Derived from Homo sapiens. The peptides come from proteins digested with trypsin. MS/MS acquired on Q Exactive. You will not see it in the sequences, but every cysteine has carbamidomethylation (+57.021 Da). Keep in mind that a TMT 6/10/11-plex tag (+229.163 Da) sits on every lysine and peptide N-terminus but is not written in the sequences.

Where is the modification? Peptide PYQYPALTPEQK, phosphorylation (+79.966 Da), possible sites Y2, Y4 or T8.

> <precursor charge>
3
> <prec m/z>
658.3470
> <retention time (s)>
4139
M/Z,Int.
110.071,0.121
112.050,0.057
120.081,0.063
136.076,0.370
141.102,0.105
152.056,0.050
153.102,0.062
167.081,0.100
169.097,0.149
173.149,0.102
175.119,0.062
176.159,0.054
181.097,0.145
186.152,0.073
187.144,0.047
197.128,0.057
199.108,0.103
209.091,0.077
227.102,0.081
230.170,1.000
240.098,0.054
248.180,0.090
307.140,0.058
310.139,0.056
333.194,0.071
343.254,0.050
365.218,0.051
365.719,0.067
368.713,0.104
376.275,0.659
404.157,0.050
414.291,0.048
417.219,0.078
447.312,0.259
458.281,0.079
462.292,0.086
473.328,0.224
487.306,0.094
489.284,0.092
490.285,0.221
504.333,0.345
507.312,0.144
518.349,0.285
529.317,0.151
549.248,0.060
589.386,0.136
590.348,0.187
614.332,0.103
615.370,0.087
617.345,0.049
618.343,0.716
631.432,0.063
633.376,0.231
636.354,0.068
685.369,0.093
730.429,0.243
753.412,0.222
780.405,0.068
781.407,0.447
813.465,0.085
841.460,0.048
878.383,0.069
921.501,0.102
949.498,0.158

PYQYPALT(+79.97)PEQK, modified at T8. T8, not Y4, is consistent with b4 at 781.407 and b6 at 949.498. Compatible with b2 at 490.285, b3 at 618.343 and b4 at 781.407: T8. Not compatible: Y2.

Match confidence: confident
Peak annotations: 136.076 -> immonium Y, 141.102 -> internal PA-CO, 169.097 -> internal PA, 199.108 -> internal PE-CO, 209.091 -> internal PE-H2O, 227.102 -> internal PE, 230.170 -> cleaved tag, 365.719 -> y4++, 376.275 -> y1, 462.292 -> a2, 487.306 -> y2-NH3, 490.285 -> b2, 504.333 -> y2, 590.348 -> a3, 615.370 -> y3-H2O, 618.343 -> b3, 633.376 -> y3, 730.429 -> y4, 753.412 -> a4, 781.407 -> b4, 813.465 -> y5-H3PO4, 921.501 -> a6, 949.498 -> b6